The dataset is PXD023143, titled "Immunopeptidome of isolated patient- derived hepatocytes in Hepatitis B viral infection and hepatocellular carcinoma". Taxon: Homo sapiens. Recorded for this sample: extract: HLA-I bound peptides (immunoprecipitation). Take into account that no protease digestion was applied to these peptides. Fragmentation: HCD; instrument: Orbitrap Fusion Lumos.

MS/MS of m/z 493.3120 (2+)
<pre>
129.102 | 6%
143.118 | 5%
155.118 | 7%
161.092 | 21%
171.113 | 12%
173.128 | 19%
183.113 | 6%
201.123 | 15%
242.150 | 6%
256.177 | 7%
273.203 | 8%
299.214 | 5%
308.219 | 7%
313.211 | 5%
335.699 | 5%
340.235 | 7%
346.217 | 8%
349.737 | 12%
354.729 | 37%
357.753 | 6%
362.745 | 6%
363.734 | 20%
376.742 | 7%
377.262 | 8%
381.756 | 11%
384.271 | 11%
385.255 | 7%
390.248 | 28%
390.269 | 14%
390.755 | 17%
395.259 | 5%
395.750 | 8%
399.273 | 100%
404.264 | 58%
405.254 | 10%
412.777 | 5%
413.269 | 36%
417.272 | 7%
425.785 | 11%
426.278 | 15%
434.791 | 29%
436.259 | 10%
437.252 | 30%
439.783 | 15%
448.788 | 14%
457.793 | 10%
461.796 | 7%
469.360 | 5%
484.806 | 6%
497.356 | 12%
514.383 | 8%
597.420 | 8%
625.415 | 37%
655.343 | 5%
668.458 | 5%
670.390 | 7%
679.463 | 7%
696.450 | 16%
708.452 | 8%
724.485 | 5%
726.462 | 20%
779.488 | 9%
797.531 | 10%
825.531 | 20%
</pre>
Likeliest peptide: RVKIQTVAA
Probability: 0.99
Molecular formula: C43H80N14O12
Intensity explained: 39%
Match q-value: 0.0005
Protein match: Cullin-3 (CUL3, Q13618)
Position in protein: 671-679
Protein's organism: Homo sapiens
Neutral mass: 984.609 Da
Fragment annotation: y2 = 161.092, y3-H2O = 242.150, b2 = 256.177, b5++ = 313.211, b6-H2O++ = 354.729, b6++ = 363.734, b3 = 384.271, b7-H2O++ = 404.264, b7++ = 413.269, b8-H2O++ = 439.783, b8++ = 448.788, a4 = 469.360, b4 = 497.356, a5 = 597.420, b5 = 625.415, b6-H2O = 708.452, b6 = 726.462, a7 = 797.531, b7 = 825.531